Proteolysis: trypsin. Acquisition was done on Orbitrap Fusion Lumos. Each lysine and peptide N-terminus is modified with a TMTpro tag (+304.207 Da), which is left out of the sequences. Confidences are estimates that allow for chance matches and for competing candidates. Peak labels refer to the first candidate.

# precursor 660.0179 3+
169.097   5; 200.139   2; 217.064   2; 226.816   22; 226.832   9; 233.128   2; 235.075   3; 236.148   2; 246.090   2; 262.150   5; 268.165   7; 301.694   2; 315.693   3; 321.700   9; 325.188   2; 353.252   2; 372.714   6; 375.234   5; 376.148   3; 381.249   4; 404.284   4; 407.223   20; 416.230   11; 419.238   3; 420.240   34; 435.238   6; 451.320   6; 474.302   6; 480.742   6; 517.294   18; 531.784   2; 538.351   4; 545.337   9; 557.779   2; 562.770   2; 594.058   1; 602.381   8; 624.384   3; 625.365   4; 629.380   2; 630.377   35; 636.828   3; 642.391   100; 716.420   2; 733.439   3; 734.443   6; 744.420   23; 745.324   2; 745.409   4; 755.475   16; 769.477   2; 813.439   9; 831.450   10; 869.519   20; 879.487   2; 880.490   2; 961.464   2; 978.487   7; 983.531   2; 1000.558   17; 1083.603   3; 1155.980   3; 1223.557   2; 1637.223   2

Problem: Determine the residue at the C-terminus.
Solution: Arginine, i.e. R.

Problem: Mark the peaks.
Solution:
  169.097 internal PA
  217.064 internal SM(+15.99)-H2O
  235.075 internal SM(+15.99)
  246.090 internal MN
  262.150 y2
  268.165 internal PAV
  321.700 y6²⁺
  325.188 internal PLN
  375.234 y3
  381.249 internal IPAV
  420.240 b1
  474.302 y4
  517.294 b2
  545.337 y5
  602.381 a3
  624.384 y6-H2O
  625.365 y6-NH3
  630.377 b3
  642.391 y6
  716.420 a4
  744.420 b4
  755.475 y7
  813.439 b5-H2O
  831.450 b5
  869.519 y8
  961.464 b6-NH3
  978.487 b6
  983.531 y9-NH3
  1000.558 y9

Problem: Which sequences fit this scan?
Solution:
* DPLNSM(+15.99)MNIPAVLSR, 99%

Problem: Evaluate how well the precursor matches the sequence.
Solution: Calculated m/z: 660.0189; error: -1.5 ppm.